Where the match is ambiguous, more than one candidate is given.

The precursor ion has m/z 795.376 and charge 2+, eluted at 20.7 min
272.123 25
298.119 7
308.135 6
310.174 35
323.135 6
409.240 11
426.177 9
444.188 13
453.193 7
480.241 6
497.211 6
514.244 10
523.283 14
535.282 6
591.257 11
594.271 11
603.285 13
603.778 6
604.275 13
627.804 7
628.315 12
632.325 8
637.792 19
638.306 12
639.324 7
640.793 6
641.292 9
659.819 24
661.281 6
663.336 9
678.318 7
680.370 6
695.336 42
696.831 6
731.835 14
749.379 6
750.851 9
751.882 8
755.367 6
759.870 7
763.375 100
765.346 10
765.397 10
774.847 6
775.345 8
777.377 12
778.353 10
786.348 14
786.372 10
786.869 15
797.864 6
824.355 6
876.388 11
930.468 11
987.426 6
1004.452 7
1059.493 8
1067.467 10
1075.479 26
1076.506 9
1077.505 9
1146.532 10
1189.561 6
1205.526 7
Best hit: AEALEM[+15.9949]YKDNVYK [very high, 99%]
Modifications: oxidation on M6
Explained intensity: 55%
Bond coverage: 11 of 12
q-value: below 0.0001
Protein match: Threonine--tRNA ligase (thrS, A0ABY0M127)
Position in protein: 143-155
Precursor neutral mass: 1588.737 Da
Peak annotations:
272.123 25 b3
298.119 7 ?
308.135 6 ?
310.174 35 y2
323.135 6 ?
409.240 11 y3
426.177 9 ?
444.188 13 ?
453.193 7 ?
480.241 6 ?
497.211 6 ?
514.244 10 b5
523.283 14 y4
535.282 6 ?
591.257 11 b10^2
594.271 11 y9-H2O^2
603.285 13 y9^2
603.778 6 ?
604.275 13 ?
627.804 7 ?
628.315 12 ?
632.325 8 ?
637.792 19 ?
638.306 12 y5
639.324 7 ?
640.793 6 b11^2
641.292 9 b11^2 iso1
659.819 24 y10^2
661.281 6 b6
663.336 9 y11-CH4SO^2
678.318 7 ?
680.370 6 ?
695.336 42 y11^2
696.831 6 ?
731.835 14 ?
749.379 6 y6-NH3
750.851 9 y12-H2O^2
751.882 8 ?
755.367 6 ?
759.870 7 y12^2
763.375 100 precursor-CH4SO^2
765.346 10 ?
765.397 10 ?
774.847 6 ?
775.345 8 ?
777.377 12 ?
778.353 10 ?
786.348 14 ?
786.372 10 precursor-H2O^2
786.869 15 precursor-NH3^2
797.864 6 ?
824.355 6 b7
876.388 11 ?
930.468 11 ?
987.426 6 ?
1004.452 7 ?
1059.493 8 y8-NH3
1067.467 10 b9
1075.479 26 ?
1076.506 9 y8
1077.505 9 y8 iso1
1146.532 10 ?
1189.561 6 ?
1205.526 7 ?

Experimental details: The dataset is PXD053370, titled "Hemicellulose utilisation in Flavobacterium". The biological source of the sample is Flavobacterium sp. F52. Experimental condition: strain: DSM2064 (UW101); material: whole cells; medium: minimal A medium with glucose. Digest: trypsin. Instrument of acquisition: Orbitrap Fusion.